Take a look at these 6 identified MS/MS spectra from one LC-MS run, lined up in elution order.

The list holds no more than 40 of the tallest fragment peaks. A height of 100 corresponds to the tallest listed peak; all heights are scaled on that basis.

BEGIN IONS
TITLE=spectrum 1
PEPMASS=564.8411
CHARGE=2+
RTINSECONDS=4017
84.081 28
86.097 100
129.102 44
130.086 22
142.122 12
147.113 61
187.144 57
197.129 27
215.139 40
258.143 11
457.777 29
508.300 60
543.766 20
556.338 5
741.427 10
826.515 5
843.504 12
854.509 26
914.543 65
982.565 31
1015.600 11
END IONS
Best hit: LTAGLREIQK [99%]
Labelled peaks:
| m/z | ion |
|---|---|
| 147.113 | y1 |
| 843.504 | y7 |
| 914.543 | y8 |
| 457.777 | y8 2+ |
| 1015.600 | y9 |
| 508.300 | y9 2+ |
| 215.139 | b2 |
| 741.427 | b7 |
| 854.509 | b8 |
| 982.565 | b9 |
| 129.102 | y1-H2O |
| 130.086 | y1-NH3 |
| 258.143 | y2-NH3 |
| 197.129 | b2-H2O |
| 187.144 | a2 |
| 826.515 | a8 |
| 84.081 | immonium K-NH3 |
| 86.097 | immonium L/I |

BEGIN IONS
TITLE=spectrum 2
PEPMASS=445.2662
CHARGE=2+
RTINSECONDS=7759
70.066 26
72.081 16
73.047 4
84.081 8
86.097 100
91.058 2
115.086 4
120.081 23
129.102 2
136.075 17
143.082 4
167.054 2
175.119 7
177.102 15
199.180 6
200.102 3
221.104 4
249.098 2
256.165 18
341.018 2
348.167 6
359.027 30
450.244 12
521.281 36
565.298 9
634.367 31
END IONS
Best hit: AAILAFAGR [99%]
Labelled peaks:
| m/z | ion |
|---|---|
| 175.119 | y1 |
| 450.244 | y4 |
| 521.281 | y5 |
| 634.367 | y6 |
| 143.082 | b2 |
| 256.165 | b3 |
| 115.086 | a2 |
| 86.097 | immonium L/I |
| 120.081 | immonium F |

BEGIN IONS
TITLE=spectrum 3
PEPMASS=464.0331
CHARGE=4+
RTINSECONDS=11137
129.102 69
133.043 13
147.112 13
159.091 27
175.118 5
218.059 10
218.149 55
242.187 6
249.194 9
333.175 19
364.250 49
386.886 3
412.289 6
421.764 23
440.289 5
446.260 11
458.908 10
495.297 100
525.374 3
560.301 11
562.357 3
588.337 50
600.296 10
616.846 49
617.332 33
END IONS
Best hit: IKLGLLDKLELGNLDAK [99%]
Labelled peaks:
| m/z | ion |
|---|---|
| 147.112 | y1 |
| 218.149 | y2 |
| 333.175 | y3 |
| 446.260 | y4 |
| 560.301 | y5 |
| 617.332 | y6 |
| 242.187 | b2 |
| 412.289 | b4 |
| 525.374 | b5 |
| 562.357 | b10 2+ |
| 129.102 | y1-H2O |
| 600.296 | y6-NH3 |

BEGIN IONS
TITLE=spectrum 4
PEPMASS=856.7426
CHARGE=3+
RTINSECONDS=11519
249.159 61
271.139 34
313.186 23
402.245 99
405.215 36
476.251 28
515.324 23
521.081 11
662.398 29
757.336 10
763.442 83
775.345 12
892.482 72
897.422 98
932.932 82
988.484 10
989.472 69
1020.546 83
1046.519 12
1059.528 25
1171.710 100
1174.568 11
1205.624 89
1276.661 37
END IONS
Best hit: SSATAEDLPDASFAGQQETFLNIR [90%]
Labelled peaks:
| m/z | ion |
|---|---|
| 402.245 | y3 |
| 515.324 | y4 |
| 662.398 | y5 |
| 763.442 | y6 |
| 892.482 | y7 |
| 1020.546 | y8 |
| 1205.624 | y10 |
| 1276.661 | y11 |
| 775.345 | b8 |
| 757.336 | b8-H2O |
| 476.251 | int(TFLN) |

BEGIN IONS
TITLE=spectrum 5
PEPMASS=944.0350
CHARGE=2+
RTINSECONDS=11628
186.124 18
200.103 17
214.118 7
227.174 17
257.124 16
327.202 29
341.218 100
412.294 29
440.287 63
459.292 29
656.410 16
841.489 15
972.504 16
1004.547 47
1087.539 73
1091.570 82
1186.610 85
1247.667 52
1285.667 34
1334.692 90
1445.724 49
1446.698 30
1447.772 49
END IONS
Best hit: LLNVLSGVSPDYAVIAQK [90%]
Labelled peaks:
| m/z | ion |
|---|---|
| 459.292 | y4 |
| 1004.547 | y9 |
| 1091.570 | y10 |
| 1247.667 | y12 |
| 1334.692 | y13 |
| 1447.772 | y14 |
| 227.174 | b2 |
| 341.218 | b3 |
| 440.287 | b4 |
| 412.294 | a4 |
| 186.124 | int(NV-CO) |
| 200.103 | int(AQ) |
| 214.118 | int(NV) |
| 327.202 | int(LNV) |

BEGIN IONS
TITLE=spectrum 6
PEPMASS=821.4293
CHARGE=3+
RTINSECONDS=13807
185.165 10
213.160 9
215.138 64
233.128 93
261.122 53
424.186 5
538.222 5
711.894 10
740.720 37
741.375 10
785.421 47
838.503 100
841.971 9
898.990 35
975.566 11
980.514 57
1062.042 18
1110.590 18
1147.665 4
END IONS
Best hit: ELPYYNLFFQTAHPPALELAK [99%]
Labelled peaks:
| m/z | ion |
|---|---|
| 838.503 | y8 |
| 975.566 | y9 |
| 1147.665 | y11 |
| 711.894 | y13 2+ |
| 785.421 | y14 2+ |
| 841.971 | y15 2+ |
| 898.990 | y16 2+ |
| 980.514 | y17 2+ |
| 1062.042 | y18 2+ |
| 1110.590 | y19 2+ |
| 740.720 | y19 3+ |
| 215.138 | a2 |
| 233.128 | int(PY-CO) |
| 261.122 | int(PY) |
| 424.186 | int(PYY) |

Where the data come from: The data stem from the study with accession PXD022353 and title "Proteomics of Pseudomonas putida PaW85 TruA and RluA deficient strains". Sample source (organism): Pseudomonas putida KT2440. Proteins were subjected to digestion with trypsin. Measured on LTQ Orbitrap XL.